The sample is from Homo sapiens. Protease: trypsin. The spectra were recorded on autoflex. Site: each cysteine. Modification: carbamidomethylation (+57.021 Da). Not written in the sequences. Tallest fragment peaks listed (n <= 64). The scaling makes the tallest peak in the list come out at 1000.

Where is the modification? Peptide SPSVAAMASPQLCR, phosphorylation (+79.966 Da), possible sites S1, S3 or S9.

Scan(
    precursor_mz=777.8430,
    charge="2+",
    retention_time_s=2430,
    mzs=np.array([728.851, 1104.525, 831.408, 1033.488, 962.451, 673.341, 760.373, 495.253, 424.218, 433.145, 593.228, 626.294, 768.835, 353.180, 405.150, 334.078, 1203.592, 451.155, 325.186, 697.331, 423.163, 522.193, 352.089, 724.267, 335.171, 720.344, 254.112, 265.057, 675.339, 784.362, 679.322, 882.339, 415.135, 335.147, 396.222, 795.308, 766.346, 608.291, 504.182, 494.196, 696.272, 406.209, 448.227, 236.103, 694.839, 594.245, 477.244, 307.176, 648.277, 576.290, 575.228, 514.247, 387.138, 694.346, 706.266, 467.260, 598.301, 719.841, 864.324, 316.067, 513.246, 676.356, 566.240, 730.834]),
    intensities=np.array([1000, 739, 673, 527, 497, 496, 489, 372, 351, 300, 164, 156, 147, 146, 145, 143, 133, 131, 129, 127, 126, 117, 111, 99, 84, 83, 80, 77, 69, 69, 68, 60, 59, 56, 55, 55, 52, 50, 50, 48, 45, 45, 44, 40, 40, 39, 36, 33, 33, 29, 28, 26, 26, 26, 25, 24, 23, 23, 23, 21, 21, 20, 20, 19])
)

The site of modification is S1; the peptide is S[+79.9663]PSVAAMASPQLCR. A modification at S1 accounts for b2 at 265.057 and y13++ at 694.346, whereas one at S3 does not. ion(s): y7 at 831.408, y9 at 1033.488 and y10 at 1104.525 | fits: S1 | does not fit: S9.

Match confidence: 98%
Assigned peaks:
335.147	y2
448.227	y3
576.290	y4
673.341	y5
760.373	y6
831.408	y7
962.451	y8
1033.488	y9
1104.525	y10
1203.592	y11
694.346	y13++
265.057	b2
352.089	b3
451.155	b4
522.193	b5
593.228	b6
724.267	b7
795.308	b8
882.339	b9
254.112	b3-H3PO4
334.078	b3-H2O
353.180	b4-H3PO4
433.145	b4-H2O
424.218	b5-H3PO4
504.182	b5-H2O
495.253	b6-H3PO4
626.294	b7-H3PO4
706.266	b7-H2O
697.331	b8-H3PO4
784.362	b9-H3PO4
864.324	b9-H2O
423.163	a4
494.196	a5
696.272	a7
728.851	p-H3PO4++
768.835	p-H2O++